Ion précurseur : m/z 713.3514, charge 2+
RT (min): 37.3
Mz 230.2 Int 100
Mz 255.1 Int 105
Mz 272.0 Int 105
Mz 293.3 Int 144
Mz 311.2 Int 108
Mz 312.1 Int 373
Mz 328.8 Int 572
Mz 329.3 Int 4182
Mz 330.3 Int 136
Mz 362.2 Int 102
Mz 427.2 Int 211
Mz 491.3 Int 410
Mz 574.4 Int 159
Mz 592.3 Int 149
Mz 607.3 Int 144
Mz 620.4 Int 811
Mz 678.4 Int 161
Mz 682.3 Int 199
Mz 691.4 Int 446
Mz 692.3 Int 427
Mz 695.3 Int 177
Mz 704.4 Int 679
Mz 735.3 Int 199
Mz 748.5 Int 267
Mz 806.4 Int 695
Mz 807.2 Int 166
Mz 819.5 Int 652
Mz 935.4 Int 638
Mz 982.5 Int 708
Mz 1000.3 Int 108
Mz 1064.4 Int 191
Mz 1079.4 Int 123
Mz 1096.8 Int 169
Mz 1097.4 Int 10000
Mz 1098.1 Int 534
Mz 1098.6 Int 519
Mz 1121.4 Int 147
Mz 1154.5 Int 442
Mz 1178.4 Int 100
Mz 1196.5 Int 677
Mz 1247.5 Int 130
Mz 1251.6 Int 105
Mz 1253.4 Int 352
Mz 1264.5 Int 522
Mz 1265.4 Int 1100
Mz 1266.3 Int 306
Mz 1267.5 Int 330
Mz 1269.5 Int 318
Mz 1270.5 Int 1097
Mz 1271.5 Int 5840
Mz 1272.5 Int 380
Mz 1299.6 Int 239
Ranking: {"(+304.21)-GEEAGAYDGPR": "99%"}
Chemical formula: C54[13C]7H93N15[15N]2O22
Calculated mass: 1424.6857 Da
Backbone bonds with an ion: 8 of 10
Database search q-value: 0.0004
Source protein: Protein disulfide-isomerase A3 (Pdia3, P27773)
Protein positions: 109-119
Protein's organism: Mus musculus
Cleavage: one end was not made by the enzyme
Order taken from the database: G1-E2, P10-R11
Peak labels: 312.1: y3-NH3 | 329.3: y3 | 427.2: y4-NH3 | 491.3: b2 | 620.4: b3 | 691.4: b4 | 704.4: p-H2O^2 | 748.5: b5 | 806.4: y8 | 807.2: y8+i | 819.5: b6 | 935.4: y9 | 982.5: b7 | 1097.4: b8 | 1154.5: b9

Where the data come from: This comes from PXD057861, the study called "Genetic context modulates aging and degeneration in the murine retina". Taxon: Mus musculus. Conditions of this sample: material: retina; mixed conditions: nine mouse strains at 4, 12 and 18 months, both sexes, plus pooled carrier channel. Protease for the digest: trypsin. The instrument was Orbitrap Eclipse, and the fragmentation method was CID. Fragment masses are of low resolution, good to about 0.5 m/z.